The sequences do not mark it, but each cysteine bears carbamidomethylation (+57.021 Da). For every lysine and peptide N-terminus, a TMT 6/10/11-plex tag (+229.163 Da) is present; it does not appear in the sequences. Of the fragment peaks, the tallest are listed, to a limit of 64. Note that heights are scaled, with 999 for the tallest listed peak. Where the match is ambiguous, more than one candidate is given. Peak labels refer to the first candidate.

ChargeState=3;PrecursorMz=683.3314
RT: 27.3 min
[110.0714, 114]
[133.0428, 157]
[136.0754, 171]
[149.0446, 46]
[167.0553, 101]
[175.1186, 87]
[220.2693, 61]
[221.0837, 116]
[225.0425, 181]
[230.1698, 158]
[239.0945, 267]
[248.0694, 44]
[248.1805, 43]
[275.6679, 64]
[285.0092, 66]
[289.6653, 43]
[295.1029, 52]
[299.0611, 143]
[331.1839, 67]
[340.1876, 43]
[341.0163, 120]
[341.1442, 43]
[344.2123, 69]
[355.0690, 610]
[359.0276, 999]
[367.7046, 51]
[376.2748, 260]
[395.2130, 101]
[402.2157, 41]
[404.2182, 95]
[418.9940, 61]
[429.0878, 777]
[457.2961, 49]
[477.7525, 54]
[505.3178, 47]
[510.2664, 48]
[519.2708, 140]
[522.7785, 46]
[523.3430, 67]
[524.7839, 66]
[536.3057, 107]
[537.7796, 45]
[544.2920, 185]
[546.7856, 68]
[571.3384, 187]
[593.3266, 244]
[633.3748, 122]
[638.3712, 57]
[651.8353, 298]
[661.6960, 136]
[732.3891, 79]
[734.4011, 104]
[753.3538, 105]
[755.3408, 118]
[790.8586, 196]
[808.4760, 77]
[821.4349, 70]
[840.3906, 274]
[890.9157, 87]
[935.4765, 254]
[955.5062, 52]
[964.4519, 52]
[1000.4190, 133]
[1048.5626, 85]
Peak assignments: 376.2748 (y1), 536.3057 (y2), 593.3266 (y3), 753.3538 (y4), 840.3906 (y5), 1000.4190 (y6), 344.2123 (b1), 457.2961 (b2), 571.3384 (b3), 734.4011 (b4), 821.4349 (b5), 935.4765 (b6), 1048.5626 (b7), 133.0428 (imm. C(cam)), 136.0754 (imm. Y), 230.1698 (cleaved tag)
Best hit: NINYSNICSCGCK
Assignment confidence: near certain, 99%
Not ruled out: nothing close
Elemental formula: C78[13C]8H140N22[15N]2O27S3 | Calculated monoisotopic mass: 2046.9691 Da | Precursor error: +1.6 ppm | Explained intensity: 27% | Bond coverage: 12 of 12 | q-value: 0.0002 | From protein: Cyclic dehypoxanthine futalosine synthase (mqnC, A0ABX6NMS6) | Position in protein: 71-83 | Species: Oceanidesulfovibrio marinus | Observed mass: 2046.972 Da | Order taken from the database: none
Probable second peptide in the scan: AQDPQVSHM[Oxidation]AVDFK, 3+, precursor 683.03. Ions: 523.3430 (y2), 544.2920 (b3), 638.3712 (y3), 808.4760 (y5), 955.5062 (b7)

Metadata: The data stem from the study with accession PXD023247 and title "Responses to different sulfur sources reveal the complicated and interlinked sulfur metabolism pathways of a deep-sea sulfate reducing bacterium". The sample was obtained from Oceanidesulfovibrio marinus. The sample: run type: fraction series; strain: CS1; material: cells. Enzyme used for proteolysis: trypsin. Fragment spectra were generated by HCD and measured on Q Exactive Plus.